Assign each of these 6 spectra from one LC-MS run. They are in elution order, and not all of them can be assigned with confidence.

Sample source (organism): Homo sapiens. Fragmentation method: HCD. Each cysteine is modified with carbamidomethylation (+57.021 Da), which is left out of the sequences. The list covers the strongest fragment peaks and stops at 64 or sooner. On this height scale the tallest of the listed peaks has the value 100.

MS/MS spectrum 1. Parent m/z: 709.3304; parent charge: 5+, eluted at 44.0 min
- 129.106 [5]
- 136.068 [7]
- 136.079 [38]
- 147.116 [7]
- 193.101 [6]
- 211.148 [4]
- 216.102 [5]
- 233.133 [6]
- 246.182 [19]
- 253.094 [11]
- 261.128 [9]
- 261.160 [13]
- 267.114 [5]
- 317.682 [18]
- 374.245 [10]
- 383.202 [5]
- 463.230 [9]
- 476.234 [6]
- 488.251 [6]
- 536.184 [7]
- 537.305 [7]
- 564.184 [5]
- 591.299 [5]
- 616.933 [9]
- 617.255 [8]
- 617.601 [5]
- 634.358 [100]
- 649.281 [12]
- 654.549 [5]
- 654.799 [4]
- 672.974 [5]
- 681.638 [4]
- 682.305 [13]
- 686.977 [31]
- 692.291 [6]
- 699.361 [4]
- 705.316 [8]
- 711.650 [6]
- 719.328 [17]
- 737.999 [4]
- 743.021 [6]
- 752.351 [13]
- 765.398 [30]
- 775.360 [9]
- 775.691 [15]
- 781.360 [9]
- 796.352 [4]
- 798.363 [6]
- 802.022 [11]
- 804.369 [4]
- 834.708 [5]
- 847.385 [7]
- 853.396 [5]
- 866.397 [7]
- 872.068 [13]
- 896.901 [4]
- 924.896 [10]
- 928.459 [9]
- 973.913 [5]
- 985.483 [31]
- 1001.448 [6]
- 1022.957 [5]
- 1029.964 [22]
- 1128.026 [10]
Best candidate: IPHDPVALEEHFRDDDDGPVSSQGYMPYLNK as its M+1 isotope
P(correct): 90%
Modifications: none
Explained intensity: 53%
Precursor neutral mass: 3541.616 Da (M+1 peak)
Peaks accounted for:
- 129.106 [5] <?>
- 136.068 [7] <?>
- 136.079 [38] <?>
- 147.116 [7] <?>
- 193.101 [6] <?>
- 211.148 [4] <?>
- 216.102 [5] <?>
- 233.133 [6] <?>
- 246.182 [19] <?>
- 253.094 [11] <int. HD>
- 261.128 [9] <?>
- 261.160 [13] <y2>
- 267.114 [5] <?>
- 317.682 [18] <y5^2>
- 374.245 [10] <y3>
- 383.202 [5] <y6^2>
- 463.230 [9] <b4>
- 476.234 [6] <?>
- 488.251 [6] <int. PYLN>
- 536.184 [7] <?>
- 537.305 [7] <y4>
- 564.184 [5] <?>
- 591.299 [5] <?>
- 616.933 [9] <?>
- 617.255 [8] <?>
- 617.601 [5] <?>
- 634.358 [100] <y5>
- 649.281 [12] <?>
- 654.549 [5] <?>
- 654.799 [4] <?>
- 672.974 [5] <?>
- 681.638 [4] <?>
- 682.305 [13] <?>
- 686.977 [31] <b18^3>
- 692.291 [6] <?>
- 699.361 [4] <?>
- 705.316 [8] <?>
- 711.650 [6] <?>
- 719.328 [17] <b19^3>
- 737.999 [4] <?>
- 743.021 [6] <?>
- 752.351 [13] <b20^3>
- 765.398 [30] <y6>
- 775.360 [9] <?>
- 775.691 [15] <?>
- 781.360 [9] <b21^3>
- 796.352 [4] <?>
- 798.363 [6] <?>
- 802.022 [11] <?>
- 804.369 [4] <?>
- 834.708 [5] <?>
- 847.385 [7] <?>
- 853.396 [5] <?>
- 866.397 [7] <?>
- 872.068 [13] <b24^3>
- 896.901 [4] <?>
- 924.896 [10] <?>
- 928.459 [9] <y7>
- 973.913 [5] <?>
- 985.483 [31] <y8>
- 1001.448 [6] <b17^2>
- 1022.957 [5] <?>
- 1029.964 [22] <b18^2>
- 1128.026 [10] <b20^2>

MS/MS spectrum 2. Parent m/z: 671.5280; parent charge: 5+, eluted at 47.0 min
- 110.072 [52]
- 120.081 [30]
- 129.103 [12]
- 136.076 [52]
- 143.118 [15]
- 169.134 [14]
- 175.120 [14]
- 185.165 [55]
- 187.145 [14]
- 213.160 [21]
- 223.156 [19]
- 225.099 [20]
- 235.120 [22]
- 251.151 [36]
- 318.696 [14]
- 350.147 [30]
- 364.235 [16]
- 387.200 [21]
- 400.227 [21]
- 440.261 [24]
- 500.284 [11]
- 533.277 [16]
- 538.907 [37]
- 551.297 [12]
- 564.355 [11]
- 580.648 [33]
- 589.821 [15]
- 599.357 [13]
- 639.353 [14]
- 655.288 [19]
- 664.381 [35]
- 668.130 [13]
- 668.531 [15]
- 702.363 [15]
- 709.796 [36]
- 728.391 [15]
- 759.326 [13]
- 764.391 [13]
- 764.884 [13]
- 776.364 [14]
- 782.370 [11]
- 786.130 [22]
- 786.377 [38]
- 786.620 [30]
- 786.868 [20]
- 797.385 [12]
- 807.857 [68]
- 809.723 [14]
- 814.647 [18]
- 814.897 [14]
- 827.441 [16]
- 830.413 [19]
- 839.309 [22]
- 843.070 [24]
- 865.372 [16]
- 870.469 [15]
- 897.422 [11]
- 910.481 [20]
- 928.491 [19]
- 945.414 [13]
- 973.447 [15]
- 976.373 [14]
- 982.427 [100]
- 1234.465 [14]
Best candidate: VLSHNLYTVLHIPHDPVALEEHFRDDDDG
P(correct): 99%
Modifications: none
Explained intensity: 63%
Precursor neutral mass: 3352.604 Da
Peaks accounted for:
- 110.072 [52] <imm(H)>
- 120.081 [30] <imm(F)>
- 129.103 [12] <?>
- 136.076 [52] <imm(Y)>
- 143.118 [15] <?>
- 169.134 [14] <?>
- 175.120 [14] <?>
- 185.165 [55] <a2>
- 187.145 [14] <?>
- 213.160 [21] <b2>
- 223.156 [19] <int. LH-CO>
- 225.099 [20] <int. SH>
- 235.120 [22] <int. PH>
- 251.151 [36] <int. LH>
- 318.696 [14] <?>
- 350.147 [30] <int. PHD>
- 364.235 [16] <int. LHI>
- 387.200 [21] <?>
- 400.227 [21] <?>
- 440.261 [24] <?>
- 500.284 [11] <?>
- 533.277 [16] <?>
- 538.907 [37] <y14^3>
- 551.297 [12] <b5>
- 564.355 [11] <?>
- 580.648 [33] <b15^3>
- 589.821 [15] <?>
- 599.357 [13] <?>
- 639.353 [14] <b11^2>
- 655.288 [19] <y17^3>
- 664.381 [35] <b6>
- 668.130 [13] <p-NH3^5>
- 668.531 [15] <?>
- 702.363 [15] <?>
- 709.796 [36] <y12^2>
- 728.391 [15] <?>
- 759.326 [13] <y13^2>
- 764.391 [13] <?>
- 764.884 [13] <?>
- 776.364 [14] <y20^3>
- 782.370 [11] <?>
- 786.130 [22] <?>
- 786.377 [38] <?>
- 786.620 [30] <?>
- 786.868 [20] <?>
- 797.385 [12] <?>
- 807.857 [68] <y14^2>
- 809.723 [14] <?>
- 814.647 [18] <?>
- 814.897 [14] <?>
- 827.441 [16] <b7>
- 830.413 [19] <?>
- 839.309 [22] <?>
- 843.070 [24] <y22^3>
- 865.372 [16] <y15^2>
- 870.469 [15] <b15^2>
- 897.422 [11] <y23^3>
- 910.481 [20] <b8-H2O>
- 928.491 [19] <b8>
- 945.414 [13] <?>
- 973.447 [15] <?>
- 976.373 [14] <y8>
- 982.427 [100] <y17^2>
- 1234.465 [14] <y10>

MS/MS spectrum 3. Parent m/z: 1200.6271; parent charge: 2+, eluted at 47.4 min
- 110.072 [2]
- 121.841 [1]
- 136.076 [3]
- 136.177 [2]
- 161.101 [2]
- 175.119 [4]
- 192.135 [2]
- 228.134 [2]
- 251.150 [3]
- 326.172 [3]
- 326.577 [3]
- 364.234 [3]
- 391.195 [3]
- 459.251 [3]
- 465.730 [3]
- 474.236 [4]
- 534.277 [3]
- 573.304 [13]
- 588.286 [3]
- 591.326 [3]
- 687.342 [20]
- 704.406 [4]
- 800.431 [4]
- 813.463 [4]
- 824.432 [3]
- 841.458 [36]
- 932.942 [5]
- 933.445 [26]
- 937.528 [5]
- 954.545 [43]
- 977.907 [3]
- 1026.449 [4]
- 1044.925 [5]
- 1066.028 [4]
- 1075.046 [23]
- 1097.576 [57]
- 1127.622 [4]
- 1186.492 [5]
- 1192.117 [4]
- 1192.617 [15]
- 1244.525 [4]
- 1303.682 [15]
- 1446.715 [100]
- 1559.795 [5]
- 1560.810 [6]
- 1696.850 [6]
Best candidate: NLYTVLHIPHDPVALEEHFR
P(correct): 90%
Modifications: none
Explained intensity: 69%
Precursor neutral mass: 2399.240 Da
Peaks accounted for:
- 110.072 [2] <imm(H)>
- 121.841 [1] <?>
- 136.076 [3] <imm(Y)>
- 136.177 [2] <?>
- 161.101 [2] <?>
- 175.119 [4] <y1>
- 192.135 [2] <?>
- 228.134 [2] <b2>
- 251.150 [3] <int. LH>
- 326.172 [3] <?>
- 326.577 [3] <?>
- 364.234 [3] <int. LHI>
- 391.195 [3] <b3>
- 459.251 [3] <y3>
- 465.730 [3] <?>
- 474.236 [4] <b4-H2O>
- 534.277 [3] <?>
- 573.304 [13] <b5-H2O>
- 588.286 [3] <y4>
- 591.326 [3] <?>
- 687.342 [20] <?>
- 704.406 [4] <b6>
- 800.431 [4] <?>
- 813.463 [4] <a7>
- 824.432 [3] <b7-NH3>
- 841.458 [36] <b7>
- 932.942 [5] <?>
- 933.445 [26] <?>
- 937.528 [5] <b8-NH3>
- 954.545 [43] <b8>
- 977.907 [3] <?>
- 1026.449 [4] <?>
- 1044.925 [5] <?>
- 1066.028 [4] <?>
- 1075.046 [23] <?>
- 1097.576 [57] <y9>
- 1127.622 [4] <?>
- 1186.492 [5] <?>
- 1192.117 [4] <p-NH3^2>
- 1192.617 [15] <?>
- 1244.525 [4] <?>
- 1303.682 [15] <b11>
- 1446.715 [100] <y12>
- 1559.795 [5] <y13>
- 1560.810 [6] <y13 13C>
- 1696.850 [6] <y14>

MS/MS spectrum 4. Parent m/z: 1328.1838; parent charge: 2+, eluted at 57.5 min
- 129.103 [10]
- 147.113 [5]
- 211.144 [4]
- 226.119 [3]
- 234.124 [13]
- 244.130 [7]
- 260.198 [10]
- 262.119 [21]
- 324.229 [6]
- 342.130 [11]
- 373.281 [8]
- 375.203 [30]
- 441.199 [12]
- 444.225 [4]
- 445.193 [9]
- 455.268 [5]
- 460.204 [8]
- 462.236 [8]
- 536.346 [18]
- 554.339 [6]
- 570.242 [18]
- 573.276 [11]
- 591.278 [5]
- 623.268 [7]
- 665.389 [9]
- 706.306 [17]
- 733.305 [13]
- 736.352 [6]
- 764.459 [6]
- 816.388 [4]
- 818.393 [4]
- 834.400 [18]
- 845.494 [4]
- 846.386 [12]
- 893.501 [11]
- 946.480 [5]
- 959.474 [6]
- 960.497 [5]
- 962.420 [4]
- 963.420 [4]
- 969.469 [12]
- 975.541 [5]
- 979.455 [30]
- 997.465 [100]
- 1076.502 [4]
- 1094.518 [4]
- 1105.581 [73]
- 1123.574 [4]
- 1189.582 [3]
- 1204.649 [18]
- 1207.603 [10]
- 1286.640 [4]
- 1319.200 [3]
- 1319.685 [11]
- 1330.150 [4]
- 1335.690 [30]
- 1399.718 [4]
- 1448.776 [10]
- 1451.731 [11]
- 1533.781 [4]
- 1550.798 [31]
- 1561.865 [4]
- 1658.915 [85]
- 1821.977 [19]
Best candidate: NFLSEDKYPLIMVPDEVEYLLK
P(correct): 99%
Modifications: none
Explained intensity: 89%
Precursor neutral mass: 2654.353 Da
Peaks accounted for:
- 129.103 [10] <y1-H2O>
- 147.113 [5] <y1>
- 211.144 [4] <int. PL>
- 226.119 [3] <?>
- 234.124 [13] <a2>
- 244.130 [7] <int. DK>
- 260.198 [10] <y2>
- 262.119 [21] <b2>
- 324.229 [6] <int. PLI>
- 342.130 [11] <int. PDE>
- 373.281 [8] <y3>
- 375.203 [30] <b3>
- 441.199 [12] <int. VPDE>
- 444.225 [4] <b4-H2O>
- 445.193 [9] <int. LSED>
- 455.268 [5] <int. PLIM>
- 460.204 [8] <int. SEDK>
- 462.236 [8] <b4>
- 536.346 [18] <y4>
- 554.339 [6] <int. PLIMV>
- 570.242 [18] <int. PDEVE>
- 573.276 [11] <?>
- 591.278 [5] <b5>
- 623.268 [7] <?>
- 665.389 [9] <y5>
- 706.306 [17] <b6>
- 733.305 [13] <int. PDEVEY>
- 736.352 [6] <?>
- 764.459 [6] <y6>
- 816.388 [4] <b7-H2O>
- 818.393 [4] <?>
- 834.400 [18] <b7>
- 845.494 [4] <?>
- 846.386 [12] <?>
- 893.501 [11] <y7>
- 946.480 [5] <?>
- 959.474 [6] <?>
- 960.497 [5] <?>
- 962.420 [4] <?>
- 963.420 [4] <?>
- 969.469 [12] <a8>
- 975.541 [5] <y16^2>
- 979.455 [30] <b8-H2O>
- 997.465 [100] <b8>
- 1076.502 [4] <b9-H2O>
- 1094.518 [4] <b9>
- 1105.581 [73] <y9>
- 1123.574 [4] <?>
- 1189.582 [3] <b10-H2O>
- 1204.649 [18] <y10>
- 1207.603 [10] <b10>
- 1286.640 [4] <?>
- 1319.200 [3] <?>
- 1319.685 [11] <p-NH3^2>
- 1330.150 [4] <?>
- 1335.690 [30] <y11>
- 1399.718 [4] <?>
- 1448.776 [10] <y12>
- 1451.731 [11] <b12>
- 1533.781 [4] <b13-NH3>
- 1550.798 [31] <b13>
- 1561.865 [4] <y13>
- 1658.915 [85] <y14>
- 1821.977 [19] <y15>

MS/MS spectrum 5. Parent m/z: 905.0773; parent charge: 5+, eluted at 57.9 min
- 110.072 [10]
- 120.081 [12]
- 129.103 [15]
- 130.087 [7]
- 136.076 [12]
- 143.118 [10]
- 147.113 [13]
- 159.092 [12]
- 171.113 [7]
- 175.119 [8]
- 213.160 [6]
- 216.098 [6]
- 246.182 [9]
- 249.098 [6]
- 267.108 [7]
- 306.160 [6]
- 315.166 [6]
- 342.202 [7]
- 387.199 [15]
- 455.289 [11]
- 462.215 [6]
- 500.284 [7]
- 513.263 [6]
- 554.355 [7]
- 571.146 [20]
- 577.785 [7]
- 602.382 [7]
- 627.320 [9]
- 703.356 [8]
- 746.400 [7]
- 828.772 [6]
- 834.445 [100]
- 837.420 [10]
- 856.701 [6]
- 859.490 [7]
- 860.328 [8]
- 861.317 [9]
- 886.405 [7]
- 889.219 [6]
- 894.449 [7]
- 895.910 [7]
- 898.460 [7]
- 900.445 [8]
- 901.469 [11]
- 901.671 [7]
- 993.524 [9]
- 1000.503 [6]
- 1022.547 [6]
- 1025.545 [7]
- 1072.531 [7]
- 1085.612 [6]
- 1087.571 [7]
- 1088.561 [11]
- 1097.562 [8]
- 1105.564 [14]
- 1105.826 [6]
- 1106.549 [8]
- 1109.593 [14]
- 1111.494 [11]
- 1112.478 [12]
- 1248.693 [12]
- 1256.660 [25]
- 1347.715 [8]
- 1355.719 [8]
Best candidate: WQFLELFNSGRCLRGVGRDTLSMAIHEVYQELIQDVLK
P(correct): 60%
Also possible: something unlisted (40%)
Precursor neutral mass: 4520.350 Da
Peaks accounted for:
- 110.072 [10] <imm(H)>
- 120.081 [12] <imm(F)>
- 129.103 [15] <y1-H2O>
- 130.087 [7] <y1-NH3>
- 136.076 [12] <imm(Y)>
- 143.118 [10] <?>
- 147.113 [13] <y1>
- 159.092 [12] <imm(W)>
- 171.113 [7] <?>
- 175.119 [8] <?>
- 213.160 [6] <?>
- 216.098 [6] <?>
- 246.182 [9] <?>
- 249.098 [6] <?>
- 267.108 [7] <?>
- 306.160 [6] <?>
- 315.166 [6] <?>
- 342.202 [7] <?>
- 387.199 [15] <?>
- 455.289 [11] <?>
- 462.215 [6] <b3>
- 500.284 [7] <?>
- 513.263 [6] <?>
- 554.355 [7] <?>
- 571.146 [20] <?>
- 577.785 [7] <?>
- 602.382 [7] <?>
- 627.320 [9] <?>
- 703.356 [8] <?>
- 746.400 [7] <?>
- 828.772 [6] <?>
- 834.445 [100] <y21^3>
- 837.420 [10] <?>
- 856.701 [6] <?>
- 859.490 [7] <?>
- 860.328 [8] <?>
- 861.317 [9] <?>
- 886.405 [7] <?>
- 889.219 [6] <?>
- 894.449 [7] <?>
- 895.910 [7] <?>
- 898.460 [7] <?>
- 900.445 [8] <?>
- 901.469 [11] <p-H2O^5>
- 901.671 [7] <p-NH3^5>
- 993.524 [9] <?>
- 1000.503 [6] <?>
- 1022.547 [6] <?>
- 1025.545 [7] <?>
- 1072.531 [7] <?>
- 1085.612 [6] <y9>
- 1087.571 [7] <?>
- 1088.561 [11] <?>
- 1097.562 [8] <?>
- 1105.564 [14] <?>
- 1105.826 [6] <?>
- 1106.549 [8] <?>
- 1109.593 [14] <?>
- 1111.494 [11] <?>
- 1112.478 [12] <?>
- 1248.693 [12] <y10>
- 1256.660 [25] <?>
- 1347.715 [8] <?>
- 1355.719 [8] <?>

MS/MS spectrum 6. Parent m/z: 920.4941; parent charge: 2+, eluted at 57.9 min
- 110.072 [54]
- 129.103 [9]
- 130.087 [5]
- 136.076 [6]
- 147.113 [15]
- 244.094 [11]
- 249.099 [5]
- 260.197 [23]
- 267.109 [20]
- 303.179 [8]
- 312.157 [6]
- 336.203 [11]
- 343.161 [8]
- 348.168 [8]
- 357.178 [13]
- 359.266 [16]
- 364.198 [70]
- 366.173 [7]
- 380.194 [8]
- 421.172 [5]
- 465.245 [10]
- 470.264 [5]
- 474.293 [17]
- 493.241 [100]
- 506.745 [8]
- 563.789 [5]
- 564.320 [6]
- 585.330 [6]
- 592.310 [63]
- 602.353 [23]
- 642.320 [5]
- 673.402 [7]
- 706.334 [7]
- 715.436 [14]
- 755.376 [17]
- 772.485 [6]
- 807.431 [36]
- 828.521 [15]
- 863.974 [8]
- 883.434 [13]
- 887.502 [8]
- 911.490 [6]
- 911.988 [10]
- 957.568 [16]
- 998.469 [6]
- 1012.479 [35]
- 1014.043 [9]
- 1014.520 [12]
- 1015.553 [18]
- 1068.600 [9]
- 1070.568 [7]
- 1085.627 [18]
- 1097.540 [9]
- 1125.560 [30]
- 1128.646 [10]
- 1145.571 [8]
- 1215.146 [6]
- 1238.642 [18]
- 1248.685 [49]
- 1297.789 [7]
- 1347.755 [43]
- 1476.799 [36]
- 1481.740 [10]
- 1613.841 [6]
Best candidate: (+42.01)-AIHEVYQELIQDVLK
P(correct): 99%
Modifications: acetylation on the N-terminus
Explained intensity: 84%
Precursor neutral mass: 1838.974 Da
Peaks accounted for:
- 110.072 [54] <imm(H)>
- 129.103 [9] <y1-H2O>
- 130.087 [5] <y1-NH3>
- 136.076 [6] <imm(Y)>
- 147.113 [15] <y1>
- 244.094 [11] <int. QD>
- 249.099 [5] <int. HE-H2O>
- 260.197 [23] <y2>
- 267.109 [20] <int. HE>
- 303.179 [8] <?>
- 312.157 [6] <?>
- 336.203 [11] <a3>
- 343.161 [8] <int. QDV>
- 348.168 [8] <?>
- 357.178 [13] <int. IQD>
- 359.266 [16] <y3>
- 364.198 [70] <b3>
- 366.173 [7] <?>
- 380.194 [8] <int. IHE>
- 421.172 [5] <int. YQE>
- 465.245 [10] <a4>
- 470.264 [5] <int. LIQD>
- 474.293 [17] <y4>
- 493.241 [100] <b4>
- 506.745 [8] <b8^2>
- 563.789 [5] <?>
- 564.320 [6] <?>
- 585.330 [6] <y5-NH3>
- 592.310 [63] <b5>
- 602.353 [23] <y5>
- 642.320 [5] <?>
- 673.402 [7] <?>
- 706.334 [7] <?>
- 715.436 [14] <y6>
- 755.376 [17] <b6>
- 772.485 [6] <?>
- 807.431 [36] <y13^2>
- 828.521 [15] <y7>
- 863.974 [8] <y14^2>
- 883.434 [13] <b7>
- 887.502 [8] <?>
- 911.490 [6] <p-H2O^2>
- 911.988 [10] <p-NH3^2>
- 957.568 [16] <y8>
- 998.469 [6] <?>
- 1012.479 [35] <b8>
- 1014.043 [9] <?>
- 1014.520 [12] <?>
- 1015.553 [18] <?>
- 1068.600 [9] <y9-NH3>
- 1070.568 [7] <?>
- 1085.627 [18] <y9>
- 1097.540 [9] <?>
- 1125.560 [30] <b9>
- 1128.646 [10] <?>
- 1145.571 [8] <?>
- 1215.146 [6] <?>
- 1238.642 [18] <b10>
- 1248.685 [49] <y10>
- 1297.789 [7] <?>
- 1347.755 [43] <y11>
- 1476.799 [36] <y12>
- 1481.740 [10] <b12>
- 1613.841 [6] <?>